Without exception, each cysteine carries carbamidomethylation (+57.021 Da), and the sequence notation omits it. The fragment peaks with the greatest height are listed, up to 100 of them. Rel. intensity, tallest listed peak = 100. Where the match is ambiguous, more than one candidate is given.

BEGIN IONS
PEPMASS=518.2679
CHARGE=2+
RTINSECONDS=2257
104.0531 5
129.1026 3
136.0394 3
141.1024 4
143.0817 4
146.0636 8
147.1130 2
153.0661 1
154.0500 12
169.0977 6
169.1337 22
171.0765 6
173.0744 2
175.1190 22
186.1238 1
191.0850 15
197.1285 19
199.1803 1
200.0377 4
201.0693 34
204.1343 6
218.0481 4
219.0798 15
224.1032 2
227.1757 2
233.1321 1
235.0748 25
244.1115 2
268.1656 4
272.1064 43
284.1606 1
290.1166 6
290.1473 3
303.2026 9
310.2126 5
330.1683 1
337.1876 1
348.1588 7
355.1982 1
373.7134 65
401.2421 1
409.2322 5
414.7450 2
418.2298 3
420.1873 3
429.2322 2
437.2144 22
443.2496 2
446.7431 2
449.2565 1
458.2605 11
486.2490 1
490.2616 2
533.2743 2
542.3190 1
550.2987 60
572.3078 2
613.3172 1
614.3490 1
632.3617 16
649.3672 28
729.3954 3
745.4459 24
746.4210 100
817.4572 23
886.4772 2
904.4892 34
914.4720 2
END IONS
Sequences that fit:
- MSAPVIFDR	99%
Elemental formula: C46H74N12O13S; Precursor mass error: -0.6 ppm; Explained intensity: 76%; Observed mass: 1034.521 Da
Annotated peaks: 746.4210 (y6) | 373.7134 (y6²⁺) | 550.2987 (y4) | 272.1064 (b3-H2O) | 904.4892 (y8) | 201.0693 (b2-H2O) | 649.3672 (y5) | 817.4572 (y7) | 169.1337 (int. PV-CO) | 175.1190 (y1) | 437.2144 (y3) | 197.1285 (int. PV) | 219.0798 (b2) | 191.0850 (a2) | 290.1166 (b3) | 169.0977 (int. AP) | 409.2322 (y7²⁺) | 310.2126 (int. PVI) | 104.0531 (imm. M) | 141.1024 (int. AP-CO) | 268.1656 (int. APV) | 729.3954 (y6-NH3) | 290.1473 (y2) | 420.1873 (y3-NH3) | 572.3078 (int. PVIFD) | 886.4772 (y8-H2O) | 533.2743 (y4-NH3) | 355.1982 (int. SAPV)

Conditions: Ions fragmented via HCD. The sample consists of synthetic peptides.